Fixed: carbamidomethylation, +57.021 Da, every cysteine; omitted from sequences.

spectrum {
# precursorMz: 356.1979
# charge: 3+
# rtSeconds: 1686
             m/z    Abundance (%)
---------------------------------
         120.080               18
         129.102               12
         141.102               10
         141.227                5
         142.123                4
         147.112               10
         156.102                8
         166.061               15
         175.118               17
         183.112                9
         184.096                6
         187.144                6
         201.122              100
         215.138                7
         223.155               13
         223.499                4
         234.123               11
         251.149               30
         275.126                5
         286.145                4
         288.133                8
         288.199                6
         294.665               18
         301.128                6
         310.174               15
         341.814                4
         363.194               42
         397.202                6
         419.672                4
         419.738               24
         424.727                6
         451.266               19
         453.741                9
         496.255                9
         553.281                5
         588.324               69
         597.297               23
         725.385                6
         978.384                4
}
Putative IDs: {"DILHHYIR": "99%"}
Chemical formula: C49H75N15O12
Mass error: -0.1 ppm
Cleavages seen: 6 of 7
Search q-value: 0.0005
Observed mass: 1065.572 Da
Order taken from the database: D1-I2
Assigned peaks: 175.118 -> y1 | 288.199 -> y2 | 451.266 -> y3 | 588.324 -> y4 | 294.665 -> y4++ | 725.385 -> y5 | 363.194 -> y5++ | 419.738 -> y6++ | 201.122 -> a2 | 223.155 -> int LH-CO | 251.149 -> int LH | 275.126 -> int HH | 301.128 -> int HY

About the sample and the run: The sample analysed here came from Caenorhabditis elegans. Sample details: material: embryos; treatment: heat stress (26 °C); extract: GFP-Trap immunoprecipitation. The peptides result from digestion with trypsin. Fragmentation by HCD; spectra measured on Orbitrap Exploris 480.